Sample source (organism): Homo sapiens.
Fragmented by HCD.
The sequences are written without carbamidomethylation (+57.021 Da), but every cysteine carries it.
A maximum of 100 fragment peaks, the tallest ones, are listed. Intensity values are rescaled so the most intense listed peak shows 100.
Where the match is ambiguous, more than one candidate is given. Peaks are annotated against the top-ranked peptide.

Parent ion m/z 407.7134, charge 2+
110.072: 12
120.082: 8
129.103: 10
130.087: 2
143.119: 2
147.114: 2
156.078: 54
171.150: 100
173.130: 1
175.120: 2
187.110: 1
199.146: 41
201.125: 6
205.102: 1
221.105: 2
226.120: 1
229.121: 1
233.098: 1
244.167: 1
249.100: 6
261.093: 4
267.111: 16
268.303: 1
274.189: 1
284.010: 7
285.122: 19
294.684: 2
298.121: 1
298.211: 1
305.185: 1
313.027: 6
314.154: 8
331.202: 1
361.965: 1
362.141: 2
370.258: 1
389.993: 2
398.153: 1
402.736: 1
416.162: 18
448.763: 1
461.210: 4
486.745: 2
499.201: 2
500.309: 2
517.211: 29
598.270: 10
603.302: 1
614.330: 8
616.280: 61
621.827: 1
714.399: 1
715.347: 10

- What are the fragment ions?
  110.07: immonium H; 156.08: y1; 171.15: a2; 173.13: int. VT-28; 199.15: b2; 201.13: int. VT; 205.10: int. TM-28; 233.10: int. TM; 261.09: int. MQ(+0.98); 267.11: y2-18; 285.12: y2; 298.21: b3; 362.14: int. TMQ(+0.98); 398.15: y3-18; 416.16: y3; 461.21: int. VTMQ(+0.98); 499.20: y4-18; 517.21: y4; 598.27: y5-18; 616.28: y5; 715.35: y6

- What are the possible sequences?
  1) VVVTMQ(+0.98)H (confidence 99%)

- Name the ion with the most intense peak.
  mz=171.150; ion=a2; description=the first 2 residues (VV), charge 1+, minus CO